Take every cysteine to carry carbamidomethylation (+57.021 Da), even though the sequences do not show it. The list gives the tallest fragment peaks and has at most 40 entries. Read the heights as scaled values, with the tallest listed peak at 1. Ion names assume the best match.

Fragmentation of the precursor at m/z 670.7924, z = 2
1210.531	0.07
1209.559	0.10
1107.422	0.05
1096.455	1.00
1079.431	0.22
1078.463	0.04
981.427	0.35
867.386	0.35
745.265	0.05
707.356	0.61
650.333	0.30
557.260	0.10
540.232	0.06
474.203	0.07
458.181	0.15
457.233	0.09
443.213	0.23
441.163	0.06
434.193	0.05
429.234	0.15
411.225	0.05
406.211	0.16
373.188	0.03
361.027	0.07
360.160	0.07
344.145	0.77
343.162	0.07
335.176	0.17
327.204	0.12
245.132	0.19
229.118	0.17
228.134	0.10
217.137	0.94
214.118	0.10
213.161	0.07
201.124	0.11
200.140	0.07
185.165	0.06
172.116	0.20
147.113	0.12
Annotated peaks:
y(1)	147.113
internal-LD-28	201.124
a(2)	217.137
internal-LD	229.118
b(2)	245.132
y(3)	335.176
internal-LDN	343.162
b(3)	360.160
internal-GPFA	373.188
y(4)	406.211
y(8)^2	434.193
b(4)	474.203
y(6)	650.333
y(7)	707.356
y(8)	867.386
y(9)	981.427
y(10)-17	1079.431
y(10)	1096.455
Candidates:
1. MLDNCGPFAGMK | 0.99
Molecular formula: C56H89N15O17S3
Monoisotopic mass: 1339.5723 Da
Matched intensity: 64%
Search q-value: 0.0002
Order not fixed by the main ion series: M1-L2, P7-F8, G10-M11

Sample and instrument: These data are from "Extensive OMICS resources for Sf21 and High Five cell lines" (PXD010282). Species listed for the study: Spodoptera frugiperda and Trichoplusia ni. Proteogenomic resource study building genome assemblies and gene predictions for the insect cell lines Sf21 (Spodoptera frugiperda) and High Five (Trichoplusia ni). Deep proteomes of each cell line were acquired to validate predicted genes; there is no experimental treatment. The sample: strain: High Five; material: cells; extract: tryptic peptides, high pH reversed-phase prefractionated; method: MaxQuant Andromeda peak list, HCD FTMS. For digestion, trypsin was used. Note that fragments of known charge are reported as if singly charged.